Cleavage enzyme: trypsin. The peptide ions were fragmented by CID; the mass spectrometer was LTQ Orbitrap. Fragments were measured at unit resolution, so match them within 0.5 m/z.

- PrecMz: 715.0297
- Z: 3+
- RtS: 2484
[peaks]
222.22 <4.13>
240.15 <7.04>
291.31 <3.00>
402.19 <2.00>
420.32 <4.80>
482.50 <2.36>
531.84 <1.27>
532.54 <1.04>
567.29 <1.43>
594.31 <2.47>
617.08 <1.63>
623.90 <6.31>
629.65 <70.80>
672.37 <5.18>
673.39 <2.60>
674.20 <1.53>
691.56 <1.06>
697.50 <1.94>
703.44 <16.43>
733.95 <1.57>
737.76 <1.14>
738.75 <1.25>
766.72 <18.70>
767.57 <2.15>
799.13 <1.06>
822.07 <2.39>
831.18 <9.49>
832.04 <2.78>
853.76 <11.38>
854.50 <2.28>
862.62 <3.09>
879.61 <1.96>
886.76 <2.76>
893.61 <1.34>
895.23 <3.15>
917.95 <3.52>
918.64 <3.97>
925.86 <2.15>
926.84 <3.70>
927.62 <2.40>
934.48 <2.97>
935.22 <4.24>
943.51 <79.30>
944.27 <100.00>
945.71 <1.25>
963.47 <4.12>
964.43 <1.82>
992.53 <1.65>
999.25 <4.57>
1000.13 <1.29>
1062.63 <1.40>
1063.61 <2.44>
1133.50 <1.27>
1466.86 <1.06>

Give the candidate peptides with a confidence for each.
1. EKPQEGEIVAVGSGARDESGK, secure

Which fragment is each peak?
291.31: y3, 420.32: y4, 963.47: y10, 482.50: y10^2, 1062.63: y11, 766.72: y16^2, 831.18: y17^2, 895.23: y18^2, 943.51: y19^2, 629.65: y19^3, 672.37: y20^3, 862.62: b17^2, 822.07: y17-H2O^2, 934.48: y19-H2O^2, 240.15: b2-H2O, 594.31: b5-H2O, 1063.61: b10-H2O, 853.76: b17-H2O^2, 917.95: b18-H2O^2, 964.43: y10 iso1

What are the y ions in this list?
y3, y4, y10, y11, y16, y17, y18, y19 and y20.